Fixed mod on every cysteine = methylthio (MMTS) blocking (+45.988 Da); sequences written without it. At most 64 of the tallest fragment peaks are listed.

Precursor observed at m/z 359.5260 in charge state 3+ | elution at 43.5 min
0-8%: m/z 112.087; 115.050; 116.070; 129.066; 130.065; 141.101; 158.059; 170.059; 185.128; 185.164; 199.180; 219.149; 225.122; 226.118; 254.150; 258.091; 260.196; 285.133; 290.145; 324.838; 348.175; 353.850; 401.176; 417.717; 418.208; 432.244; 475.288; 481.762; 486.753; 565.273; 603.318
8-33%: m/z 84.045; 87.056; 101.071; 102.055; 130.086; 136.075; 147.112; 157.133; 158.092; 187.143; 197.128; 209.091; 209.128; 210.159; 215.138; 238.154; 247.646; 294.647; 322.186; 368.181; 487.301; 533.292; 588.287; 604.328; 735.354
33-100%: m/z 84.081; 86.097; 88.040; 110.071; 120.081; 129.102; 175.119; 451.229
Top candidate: NKVFHEFR (prob. 99%)
Modifications: none; Precursor mass error: -0.1 ppm; Matched intensity: 45%; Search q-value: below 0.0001; Protein: ATP-dependent RNA helicase DHH1 (DHH1, P39517); Order not fixed by the main ion series: none
Peak identities:
84.08	imm K-NH3
120.08	imm F
110.07	imm H
175.12	y_1
451.23	y_3
322.19	y_2
735.35	y_5
294.65	y_4^2
84.05	imm E-H2O
588.29	y_4
368.18	y_5^2
102.06	imm E
87.06	a_1
158.09	y_1-NH3
417.72	y_6^2
481.76	y_7^2
226.12	y_3^2
112.09	imm R-NH3
353.85	precursor-NH3^3

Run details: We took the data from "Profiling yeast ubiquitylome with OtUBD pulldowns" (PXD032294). In terms of species, the sample is from Saccharomyces cerevisiae. Sample details: material: whole cell lysate, affinity pulldown eluate; medium: YPD; time: mid-exponential phase. Enzyme used for proteolysis: trypsin. The measurements were made on Q Exactive.